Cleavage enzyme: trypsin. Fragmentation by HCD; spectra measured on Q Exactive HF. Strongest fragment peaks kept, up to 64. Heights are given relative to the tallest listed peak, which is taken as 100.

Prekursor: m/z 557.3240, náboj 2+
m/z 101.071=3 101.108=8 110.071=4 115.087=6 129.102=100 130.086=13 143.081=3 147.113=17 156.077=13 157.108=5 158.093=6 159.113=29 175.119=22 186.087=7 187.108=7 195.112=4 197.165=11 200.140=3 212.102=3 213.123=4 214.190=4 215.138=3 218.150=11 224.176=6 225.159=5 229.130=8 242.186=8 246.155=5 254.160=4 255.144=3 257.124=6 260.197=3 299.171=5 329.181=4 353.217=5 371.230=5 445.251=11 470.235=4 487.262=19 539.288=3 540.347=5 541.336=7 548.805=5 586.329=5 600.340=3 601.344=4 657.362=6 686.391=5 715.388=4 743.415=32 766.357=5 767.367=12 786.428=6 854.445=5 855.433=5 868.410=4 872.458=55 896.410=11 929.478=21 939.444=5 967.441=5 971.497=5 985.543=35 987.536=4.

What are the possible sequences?
KLEGQLAQAR (confidence 99%)

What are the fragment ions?
y1 at 175.119, y2 at 246.155, y4 at 445.251, y6 at 686.391, y7 at 743.415, y8 at 872.458, y9 at 985.543, b2 at 242.186, b3 at 371.230, y1-H2O at 157.108, y1-NH3 at 158.093, y2-NH3 at 229.130, y8-H2O at 854.445, y8-NH3 at 855.433, b2-H2O at 224.176, b2-NH3 at 225.159, b3-H2O at 353.217, b5-NH3 at 539.288, a1 at 101.108, a2 at 214.190, parent-NH3^2 at 548.805, internal-GQL at 299.171, imm. Q at 101.071